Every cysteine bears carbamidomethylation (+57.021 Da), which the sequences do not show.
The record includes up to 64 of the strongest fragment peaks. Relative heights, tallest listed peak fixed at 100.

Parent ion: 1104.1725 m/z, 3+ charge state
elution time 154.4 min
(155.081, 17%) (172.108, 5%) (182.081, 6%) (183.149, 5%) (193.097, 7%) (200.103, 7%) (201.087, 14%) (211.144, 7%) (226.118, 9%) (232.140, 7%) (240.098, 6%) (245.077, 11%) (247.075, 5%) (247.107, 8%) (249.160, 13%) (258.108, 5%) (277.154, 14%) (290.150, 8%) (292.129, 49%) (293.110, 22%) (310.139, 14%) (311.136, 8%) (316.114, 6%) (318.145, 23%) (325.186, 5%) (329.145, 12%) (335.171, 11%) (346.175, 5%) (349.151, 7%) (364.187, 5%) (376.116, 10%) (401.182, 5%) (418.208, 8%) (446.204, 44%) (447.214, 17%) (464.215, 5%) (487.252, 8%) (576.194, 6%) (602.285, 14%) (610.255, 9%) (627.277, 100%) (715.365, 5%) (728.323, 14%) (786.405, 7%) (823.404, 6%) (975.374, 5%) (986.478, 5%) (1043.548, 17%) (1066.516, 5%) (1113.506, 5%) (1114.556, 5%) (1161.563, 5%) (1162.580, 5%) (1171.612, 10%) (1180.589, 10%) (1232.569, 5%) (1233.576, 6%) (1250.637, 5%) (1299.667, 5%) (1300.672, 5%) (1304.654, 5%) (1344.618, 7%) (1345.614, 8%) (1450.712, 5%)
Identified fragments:
ion	m/z
y1	182.08
a2	249.16
b2	277.15
y2-H2O	292.13
y2-NH3	293.11
y2	310.14
int AEQ-H2O	311.14
int DEA	316.11
int PGY	318.15
int AEQ	329.15
b3-H2O	346.18
int GYQ	349.15
b3	364.19
int EMD	376.12
int PGYQ	446.20
int PLFE	487.25
int PLFED	602.29
y5-NH3	610.26
y5	627.28
int PLFEDI	715.37
y6	728.32
b9	1066.52
b11	1250.64
b13	1450.71
Candidate: YLSTPLFEDIAAEMDEAEQALSASTPGYQY
Estimated confidence: 0.90
Could also be: none close
Modifications: none; Precursor error: +1.4 ppm; Protein match: Cysteine synthase B (cysK, Q5LR83)

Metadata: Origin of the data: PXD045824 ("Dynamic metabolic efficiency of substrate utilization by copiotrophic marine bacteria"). Organisms in this study: Alteromonas macleodii and Ruegeria pomeroyi DSS-3. Digestion enzyme: trypsin. The mass spectrometer was Orbitrap Fusion.